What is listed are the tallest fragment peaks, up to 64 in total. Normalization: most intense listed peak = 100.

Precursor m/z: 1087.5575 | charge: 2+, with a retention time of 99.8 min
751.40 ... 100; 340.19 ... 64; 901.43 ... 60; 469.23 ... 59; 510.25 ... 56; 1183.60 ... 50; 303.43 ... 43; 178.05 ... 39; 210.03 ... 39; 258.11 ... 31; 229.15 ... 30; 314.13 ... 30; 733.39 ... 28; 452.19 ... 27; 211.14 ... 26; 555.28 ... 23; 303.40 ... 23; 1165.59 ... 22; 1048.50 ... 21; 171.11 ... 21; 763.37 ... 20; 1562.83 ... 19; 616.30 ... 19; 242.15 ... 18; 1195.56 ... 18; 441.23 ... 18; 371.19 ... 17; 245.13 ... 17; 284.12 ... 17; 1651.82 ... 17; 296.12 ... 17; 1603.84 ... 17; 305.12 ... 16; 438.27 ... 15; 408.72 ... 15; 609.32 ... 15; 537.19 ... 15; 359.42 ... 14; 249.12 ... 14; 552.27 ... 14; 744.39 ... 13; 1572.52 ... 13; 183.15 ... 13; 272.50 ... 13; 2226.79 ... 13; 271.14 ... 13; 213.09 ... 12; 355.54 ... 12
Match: VAAPDTPVPFSTPLEEFFLP
ID confidence: strong
Other possibilities: none
Calculated mass: 2173.0983 Da; Mass error: +1.0 ppm; Intensity explained: 50%; Cleavages seen: 7 of 19; Source protein: Putative Pyruvate dehydrogenase E1 component, subunit beta (NITINOP_0948, A0A0S4KN95); Species: Candidatus Nitrospira; Peptide ends: one end was not made by the enzyme; Order not shown by the fragments: V1-A2, P4-T6, P7-V8, P9-T12, P13-E16, L19-P20
Peak assignments:
- 229.15: y2
- 171.11: b2
- 242.15: b3
- 555.28: b6
- 751.40: b8
- 1183.60: b12
- 1651.82: b16
- 211.14: y2-H2O
- 763.37: y6-H2O
- 733.39: b8-H2O
- 1165.59: b12-H2O
- 284.12: internal-APD
- 296.12: internal-PDT-H2O
- 314.13: internal-PDT
- 340.19: internal-PLE
- 441.23: internal-TPLE
- 469.23: internal-PLEE
- 510.25: internal-PDTPV

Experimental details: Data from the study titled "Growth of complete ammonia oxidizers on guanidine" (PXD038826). Taxon: Candidatus Nitrospira inopinata. Protease: trypsin. Instrument: Q Exactive HF (fragmentation by HCD).